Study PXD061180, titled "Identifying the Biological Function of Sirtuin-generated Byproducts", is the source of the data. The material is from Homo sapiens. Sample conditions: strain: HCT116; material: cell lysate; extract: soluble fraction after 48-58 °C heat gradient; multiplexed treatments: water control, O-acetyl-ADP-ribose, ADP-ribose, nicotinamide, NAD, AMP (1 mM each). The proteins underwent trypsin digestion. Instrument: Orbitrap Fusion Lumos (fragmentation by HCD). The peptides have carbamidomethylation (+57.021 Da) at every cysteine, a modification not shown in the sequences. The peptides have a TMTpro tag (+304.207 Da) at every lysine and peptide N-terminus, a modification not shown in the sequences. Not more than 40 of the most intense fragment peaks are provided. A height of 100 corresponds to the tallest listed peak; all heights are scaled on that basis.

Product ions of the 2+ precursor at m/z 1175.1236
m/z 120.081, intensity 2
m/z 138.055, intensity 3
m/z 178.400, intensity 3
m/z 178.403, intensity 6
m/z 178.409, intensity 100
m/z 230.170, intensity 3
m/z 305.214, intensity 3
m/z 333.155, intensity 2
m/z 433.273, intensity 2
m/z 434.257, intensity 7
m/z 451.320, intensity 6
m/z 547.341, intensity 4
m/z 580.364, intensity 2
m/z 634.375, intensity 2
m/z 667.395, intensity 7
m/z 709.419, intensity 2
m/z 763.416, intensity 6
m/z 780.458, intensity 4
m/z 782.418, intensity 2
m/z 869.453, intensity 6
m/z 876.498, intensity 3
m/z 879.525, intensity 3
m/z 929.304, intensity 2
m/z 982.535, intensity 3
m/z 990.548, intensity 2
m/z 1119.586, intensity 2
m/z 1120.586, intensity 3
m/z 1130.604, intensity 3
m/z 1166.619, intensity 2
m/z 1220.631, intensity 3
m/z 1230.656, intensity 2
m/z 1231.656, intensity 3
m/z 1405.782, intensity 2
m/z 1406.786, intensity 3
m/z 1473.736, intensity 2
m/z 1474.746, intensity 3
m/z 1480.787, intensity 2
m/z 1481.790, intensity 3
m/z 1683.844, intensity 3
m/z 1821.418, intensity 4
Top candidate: EISELNETFLSDSEK
ID confidence: near certain, 99%
Runners-up: none found
PTMs: only the fixed ones
Elemental formula: C90[13C]14H167N19[15N]4O37
Mass error: +3.5 ppm
Backbone bonds with an ion: 14 of 14
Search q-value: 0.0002
Protein: GRIP and coiled-coil domain-containing protein 2 (GCC2, Q8IWJ2)
Precursor neutral mass: 2348.233 Da
Residues whose order the peaks leave open: none
Fragment ions:
120.081 → Imm-F
305.214 → intact tag
434.257 → b1
451.320 → y1
547.341 → b2
580.364 → y2
634.375 → b3
667.395 → y3
763.416 → b4
782.418 → y4
869.453 → y5
876.498 → b5
982.535 → y6
990.548 → b6
1119.586 → b7
1220.631 → b8
1230.656 → y8
1231.656 → y8 isotope
1473.736 → y10
1474.746 → y10 isotope
1480.787 → b10
1481.790 → b10 isotope